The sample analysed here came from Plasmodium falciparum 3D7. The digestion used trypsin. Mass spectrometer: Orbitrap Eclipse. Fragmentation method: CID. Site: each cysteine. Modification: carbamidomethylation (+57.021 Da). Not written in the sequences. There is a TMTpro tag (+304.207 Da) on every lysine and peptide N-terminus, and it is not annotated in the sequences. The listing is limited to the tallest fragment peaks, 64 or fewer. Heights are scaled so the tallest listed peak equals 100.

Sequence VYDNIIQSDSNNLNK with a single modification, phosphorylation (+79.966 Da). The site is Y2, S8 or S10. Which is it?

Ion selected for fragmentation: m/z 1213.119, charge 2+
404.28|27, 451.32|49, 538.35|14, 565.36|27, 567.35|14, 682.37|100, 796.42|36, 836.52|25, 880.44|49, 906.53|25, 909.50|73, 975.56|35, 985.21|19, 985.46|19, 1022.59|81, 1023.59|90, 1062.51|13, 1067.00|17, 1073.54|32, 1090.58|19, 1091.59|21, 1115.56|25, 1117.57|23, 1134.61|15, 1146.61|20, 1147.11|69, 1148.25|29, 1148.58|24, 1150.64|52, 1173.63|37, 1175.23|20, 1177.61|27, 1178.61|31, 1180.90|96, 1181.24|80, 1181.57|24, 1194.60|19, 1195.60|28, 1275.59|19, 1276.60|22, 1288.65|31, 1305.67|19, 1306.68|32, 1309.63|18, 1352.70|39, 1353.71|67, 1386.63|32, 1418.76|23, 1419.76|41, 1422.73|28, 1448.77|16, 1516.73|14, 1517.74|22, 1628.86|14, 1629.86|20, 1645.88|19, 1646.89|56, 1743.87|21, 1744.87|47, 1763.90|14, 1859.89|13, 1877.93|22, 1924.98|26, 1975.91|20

For y6 at 1073.54 and b9 at 1352.70, S10 gives a match and placement on S8 gives none. Ion evidence (b3 at 682.37, b5 at 909.50 and b6 at 1022.59) fits S10, not Y2. site: S10 | peptide: VYDNIIQSDS[+79.9663]NNLNK.

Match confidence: confident, 99%
Peak assignments:
404.28 b1
451.32 y1
565.36 y2
567.35 b2
682.37 b3
796.42 b4
906.53 y5
909.50 b5
975.56 y6-H3PO4
1022.59 b6
1023.59 b6 iso1
1073.54 y6
1090.58 y7-H3PO4
1091.59 y7-H3PO4 iso1
1150.64 b7
1177.61 y8-H3PO4
1178.61 y8-H3PO4 iso1
1275.59 y8
1276.60 y8 iso1
1305.67 y9-H3PO4
1352.70 b9
1386.63 y9-NH3
1418.76 y10-H3PO4
1516.73 y10
1517.74 y10 iso1
1645.88 y12-H3PO4
1743.87 y12